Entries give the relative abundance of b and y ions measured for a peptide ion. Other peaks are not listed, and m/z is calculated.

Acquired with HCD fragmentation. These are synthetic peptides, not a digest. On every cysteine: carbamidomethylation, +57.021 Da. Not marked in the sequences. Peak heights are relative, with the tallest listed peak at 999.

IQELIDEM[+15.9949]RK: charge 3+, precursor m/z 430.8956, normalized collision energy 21
225.628	20	y3^2
242.150	170	b2
290.150	80	y4^2
347.663	20	y5^2
371.193	30	b3
404.205	40	y6^2
460.747	110	y7^2
525.268	999	y8^2
579.292	30	y4
589.298	679	y9^2
694.319	50	y5
807.403	30	y6

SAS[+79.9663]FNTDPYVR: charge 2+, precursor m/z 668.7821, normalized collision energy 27
159.076	80	b2
175.119	130	y1
274.187	40	y2
326.075	70	b3
432.714	20	y7^2
437.251	20	y3
506.248	20	y8^2
534.303	999	y4
587.186	20	b5
649.330	270	y5
750.378	470	y6
803.261	20	b7
864.421	539	y7
1011.489	160	y8
1162.445	10	b10
1178.488	50	y9

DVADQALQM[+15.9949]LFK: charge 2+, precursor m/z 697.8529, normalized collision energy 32
147.113	230	y1
215.103	999	b2
286.140	220	b3
294.181	340	y2
401.167	190	b4
407.265	140	y3
497.773	50	y8^2
554.301	250	y4
600.262	130	b6
682.359	430	y5
795.443	569	y6
866.480	689	y7
994.539	290	y8
1109.566	480	y9
1180.603	460	y10

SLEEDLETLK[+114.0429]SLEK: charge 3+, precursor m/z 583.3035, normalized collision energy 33
147.113	200	y1
201.123	769	b2
276.155	170	y2
330.166	110	b3
359.708	20	y5^2
389.239	110	y3
416.250	80	y6^2
459.209	120	b4
466.774	90	y7^2
476.271	609	y4
574.235	70	b5
587.838	50	y9^2
645.351	80	y10^2
687.320	50	b6
709.872	40	y11^2
718.409	839	y5
736.878	40	b12^2
774.394	140	y12^2
816.362	40	b7
831.493	480	y6
932.541	999	y7
1061.584	599	y8
1174.668	130	y9
1272.632	40	b10
1289.695	180	y10
1418.737	40	y11

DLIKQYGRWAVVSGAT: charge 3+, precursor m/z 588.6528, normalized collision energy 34
120.066	999	y1
191.103	100	y2
229.118	539	b2
335.156	20	y4
342.202	140	b3
487.775	40	b8^2
580.814	30	b9^2
598.356	50	b5
616.333	350	b10^2
665.867	450	b11^2
715.401	120	b12^2
758.917	30	b13^2
761.419	20	b6
787.428	90	b14^2
822.946	20	b15^2
974.542	20	b8
1003.532	10	y10
1231.658	20	b10
1330.727	20	b11